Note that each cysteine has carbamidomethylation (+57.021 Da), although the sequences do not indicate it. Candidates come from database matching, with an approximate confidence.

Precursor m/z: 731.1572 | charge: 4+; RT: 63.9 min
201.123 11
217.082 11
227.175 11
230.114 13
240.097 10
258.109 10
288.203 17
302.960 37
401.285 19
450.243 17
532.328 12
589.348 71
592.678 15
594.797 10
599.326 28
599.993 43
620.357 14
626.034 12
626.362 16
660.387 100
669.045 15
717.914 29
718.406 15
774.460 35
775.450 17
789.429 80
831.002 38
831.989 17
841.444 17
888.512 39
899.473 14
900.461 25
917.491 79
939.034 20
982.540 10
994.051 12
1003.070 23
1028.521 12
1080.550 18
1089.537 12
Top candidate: AVEKRFPHDKLLLLDTQQEAGMLLR, probability 0.99
Modified residues: none | Intensity explained: 76% | Cleavages seen: 13 of 24 | Neutral mass: 2920.600 Da
Fragment ions: 217.08 int. DT, 227.18 int. LL, 230.11 int. TQ, 240.10 int. QE-H2O, 258.11 int. QE, 288.20 y2, 401.29 y3, 450.24 y8-H2O^2, 532.33 y4, 589.35 y5, 592.68 b15^3, 626.36 b16^3, 660.39 y6, 669.05 b17^3, 717.91 b12^2, 774.46 b13^2, 789.43 y7, 831.00 b14^2, 888.51 b15^2, 899.47 y8-H2O, 900.46 y8-NH3, 917.49 y8, 939.03 b16^2, 994.05 b17-H2O^2, 1003.07 b17^2, 1028.52 y9-NH3, 1080.55 b9

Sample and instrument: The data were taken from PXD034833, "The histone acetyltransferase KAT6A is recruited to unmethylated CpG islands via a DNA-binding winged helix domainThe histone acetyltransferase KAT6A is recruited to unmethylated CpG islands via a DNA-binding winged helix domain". In terms of species, the sample is from Homo sapiens. The sample: strain: HEK293; material: cells; extract: FLAG immunoprecipitation. The peptides come from proteins digested with trypsin. Instrument: Q Exactive HF, HCD.